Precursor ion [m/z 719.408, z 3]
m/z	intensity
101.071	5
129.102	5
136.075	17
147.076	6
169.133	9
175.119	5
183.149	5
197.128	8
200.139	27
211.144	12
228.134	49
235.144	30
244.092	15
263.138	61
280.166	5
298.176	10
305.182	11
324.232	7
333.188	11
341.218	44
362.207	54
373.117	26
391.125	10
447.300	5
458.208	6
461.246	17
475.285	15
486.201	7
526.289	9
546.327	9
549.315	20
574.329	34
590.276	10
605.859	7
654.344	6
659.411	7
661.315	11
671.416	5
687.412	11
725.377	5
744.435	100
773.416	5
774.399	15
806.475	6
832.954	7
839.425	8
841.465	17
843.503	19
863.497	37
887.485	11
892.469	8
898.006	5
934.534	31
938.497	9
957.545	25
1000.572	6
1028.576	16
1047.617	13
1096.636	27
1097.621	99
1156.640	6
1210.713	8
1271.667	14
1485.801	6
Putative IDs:
- VYVLPVTIDQANVGILQSAR (confident)
PTMs: none
Formula: C97H162N26O29
Theoretical neutral mass: 2155.2001 Da
Backbone bonds with an ion: 15 of 19
Order not shown by the fragments: V1-Y2, P5-V6, T7-I8, S18-A19
Peak labels:
101.071 immonium Q
136.075 immonium Y
169.133 internal-PV-CO
175.119 y(1)
183.149 internal-LP-CO
197.128 internal-PV
211.144 internal-LP
235.144 a(2)
263.138 b(2)
280.166 internal-PVT-H2O
298.176 internal-PVT
333.188 y(3)
362.207 b(3)
461.246 y(4)
526.289 internal-PVTID
574.329 y(5)
654.344 internal-PVTIDQ
671.416 b(6)
687.412 y(6)
744.435 y(7)
832.954 y(16)-NH3 2+
841.465 y(16) 2+
843.503 y(8)
898.006 y(17) 2+
957.545 y(9)
1000.572 b(9)
1028.576 y(10)
1156.640 y(11)
1271.667 y(12)
1485.801 y(14)
Further peaks fit a co-eluting peptide: ENM[Oxidation]LAGFIAGITGK, 2+, precursor 719.37. Ions: b(2) 244.092, y(3) 305.182, b(3) 391.125, y(5) 475.285, y(6) 546.327, y(7) 659.411, y(8) 806.475, y(9) 863.497, y(10) 934.534, y(11) 1047.617

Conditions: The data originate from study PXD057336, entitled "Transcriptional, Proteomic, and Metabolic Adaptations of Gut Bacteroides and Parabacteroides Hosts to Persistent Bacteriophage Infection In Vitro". Digestion was done with trypsin. Fragment spectra were generated by HCD and measured on Orbitrap Exploris 480.